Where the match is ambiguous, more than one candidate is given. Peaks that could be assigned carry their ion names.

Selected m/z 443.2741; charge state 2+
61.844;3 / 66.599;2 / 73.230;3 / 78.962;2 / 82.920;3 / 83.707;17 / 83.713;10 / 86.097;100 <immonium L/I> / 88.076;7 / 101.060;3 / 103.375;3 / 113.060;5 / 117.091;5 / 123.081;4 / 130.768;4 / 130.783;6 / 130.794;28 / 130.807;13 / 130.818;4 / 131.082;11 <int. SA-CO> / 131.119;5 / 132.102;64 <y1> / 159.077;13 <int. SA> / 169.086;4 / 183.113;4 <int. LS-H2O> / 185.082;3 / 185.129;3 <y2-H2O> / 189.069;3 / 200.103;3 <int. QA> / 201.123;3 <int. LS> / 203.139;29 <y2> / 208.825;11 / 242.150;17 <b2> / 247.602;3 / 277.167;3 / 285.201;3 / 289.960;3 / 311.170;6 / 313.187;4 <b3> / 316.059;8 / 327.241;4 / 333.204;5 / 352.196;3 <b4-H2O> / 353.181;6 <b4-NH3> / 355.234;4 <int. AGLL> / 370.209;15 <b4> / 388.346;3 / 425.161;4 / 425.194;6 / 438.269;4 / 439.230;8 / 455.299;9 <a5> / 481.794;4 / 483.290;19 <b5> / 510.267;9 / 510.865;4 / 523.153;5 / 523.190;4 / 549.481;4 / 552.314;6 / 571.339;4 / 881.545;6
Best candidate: IQAGLLSAL (confidence 0.90)
Mods: none
Chemical formula: C40H72N10O12
Calculated monoisotopic mass: 884.5331 Da
Mass error: +0.6 ppm
Intensity explained: 55%
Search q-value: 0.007
Neutral mass: 884.534 Da

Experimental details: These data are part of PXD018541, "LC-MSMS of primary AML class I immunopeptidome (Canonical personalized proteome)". Sample from Homo sapiens. Conditions of this sample: material: leukemic blasts; clinical group: acute myeloid leukemia; extract: MHC class I peptides. The peptides were measured without protease digestion. Data were collected on Q Exactive HF.